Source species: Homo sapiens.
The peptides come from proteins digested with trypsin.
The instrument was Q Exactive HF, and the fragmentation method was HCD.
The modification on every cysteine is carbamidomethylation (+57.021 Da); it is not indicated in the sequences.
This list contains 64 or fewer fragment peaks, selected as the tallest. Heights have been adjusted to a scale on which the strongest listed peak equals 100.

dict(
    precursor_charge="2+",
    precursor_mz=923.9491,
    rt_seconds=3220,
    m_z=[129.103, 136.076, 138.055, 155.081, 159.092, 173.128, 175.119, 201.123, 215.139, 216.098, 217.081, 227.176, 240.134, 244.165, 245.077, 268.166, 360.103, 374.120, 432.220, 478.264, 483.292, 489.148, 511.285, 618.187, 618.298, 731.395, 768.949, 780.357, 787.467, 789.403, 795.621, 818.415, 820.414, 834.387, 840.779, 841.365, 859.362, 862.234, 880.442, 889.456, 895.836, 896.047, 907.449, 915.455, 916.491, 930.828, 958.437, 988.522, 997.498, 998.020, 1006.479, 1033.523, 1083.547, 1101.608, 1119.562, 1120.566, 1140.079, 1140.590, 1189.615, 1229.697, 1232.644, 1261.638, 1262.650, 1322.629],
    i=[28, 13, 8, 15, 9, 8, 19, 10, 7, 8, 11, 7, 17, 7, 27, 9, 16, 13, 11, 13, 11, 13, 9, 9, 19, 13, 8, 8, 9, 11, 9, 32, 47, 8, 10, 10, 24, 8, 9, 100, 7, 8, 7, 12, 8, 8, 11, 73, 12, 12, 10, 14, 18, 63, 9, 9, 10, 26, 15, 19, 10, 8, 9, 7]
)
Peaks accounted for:
175.119 → y1
432.220 → y4
618.298 → y5
818.415 → y7
889.456 → y8
988.522 → y9
1101.608 → y10
1229.697 → y11
245.077 → b2
360.103 → b3
489.148 → b4
618.187 → b5
859.362 → b7
958.437 → b8
841.365 → b7-H2O
217.081 → a2
173.128 → internal SL-CO
201.123 → internal SL
374.120 → internal EDE
159.092 → imm(W)
Best hit: DEDEEKLVASLWGAER (99%)
Molecular formula: C79H123N21O30
Calculated mass: 1845.8745 Da
Error: +5.0 ppm
Protein match: Wings apart-like protein homolog (WAPL, Q7Z5K2)
Protein's organism: Homo sapiens
Precursor neutral mass: 1845.884 Da